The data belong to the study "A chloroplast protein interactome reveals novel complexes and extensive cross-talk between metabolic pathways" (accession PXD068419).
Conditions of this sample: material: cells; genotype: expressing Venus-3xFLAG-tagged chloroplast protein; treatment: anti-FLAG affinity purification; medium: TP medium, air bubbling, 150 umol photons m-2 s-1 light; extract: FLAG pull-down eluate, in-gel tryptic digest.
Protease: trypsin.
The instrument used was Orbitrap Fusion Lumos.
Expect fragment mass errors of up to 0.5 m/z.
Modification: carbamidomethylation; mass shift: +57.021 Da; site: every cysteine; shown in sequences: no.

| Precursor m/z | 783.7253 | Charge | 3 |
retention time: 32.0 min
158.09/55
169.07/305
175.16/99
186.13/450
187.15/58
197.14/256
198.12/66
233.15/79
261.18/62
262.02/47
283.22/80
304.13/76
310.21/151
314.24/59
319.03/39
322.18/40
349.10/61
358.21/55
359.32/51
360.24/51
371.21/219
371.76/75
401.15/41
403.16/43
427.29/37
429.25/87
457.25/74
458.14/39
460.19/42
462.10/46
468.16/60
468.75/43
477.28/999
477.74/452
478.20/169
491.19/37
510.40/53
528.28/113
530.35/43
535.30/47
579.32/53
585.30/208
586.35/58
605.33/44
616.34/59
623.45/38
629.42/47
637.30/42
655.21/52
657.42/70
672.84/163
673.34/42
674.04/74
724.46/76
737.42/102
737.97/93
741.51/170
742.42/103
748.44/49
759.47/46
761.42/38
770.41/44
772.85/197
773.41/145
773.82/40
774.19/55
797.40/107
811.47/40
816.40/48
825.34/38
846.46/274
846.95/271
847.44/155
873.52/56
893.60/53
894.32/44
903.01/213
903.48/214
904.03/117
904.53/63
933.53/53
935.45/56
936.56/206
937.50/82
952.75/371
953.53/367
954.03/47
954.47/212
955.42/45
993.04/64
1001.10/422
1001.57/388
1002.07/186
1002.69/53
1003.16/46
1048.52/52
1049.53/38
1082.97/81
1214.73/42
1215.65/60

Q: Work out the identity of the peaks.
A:
- y1, 175.16
- y3, 360.24
- y5, 585.30
- y6, 741.51
- y6²⁺, 371.21
- y8²⁺, 477.28
- y10²⁺, 616.34
- y11²⁺, 672.84
- y12²⁺, 737.42
- y13²⁺, 772.85
- y14²⁺, 846.46
- y15²⁺, 903.01
- y16²⁺, 952.75
- y17²⁺, 1001.10
- y18²⁺, 1082.97
- b2, 186.13
- b3, 349.10
- y8-NH3, 936.56
- b2-NH3, 169.07
- b5-NH3, 528.28
- y5 M+1, 586.35
- y6 M+1, 742.42
- y8-NH3 M+1, 937.50

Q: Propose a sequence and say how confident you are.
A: ANYPVLFAELYDPDRPQGQR
ID confidence: high, 99%
Other possibilities: none found

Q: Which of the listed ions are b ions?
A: b2 and b3.

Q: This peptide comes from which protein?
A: Galactose oxidase-like Early set domain-containing protein (CHLRE_05g243450v5, A0A2K3DSC2), residues 687 to 706.

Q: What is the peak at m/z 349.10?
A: The ion b3 gives the peak at m/z 349.10; it corresponds to the first 3 residues (ANY), charge 1+.

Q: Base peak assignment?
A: What appears at m/z 477.28 is y8²⁺, namely the last 8 residues (PDRPQGQR), charge 2+.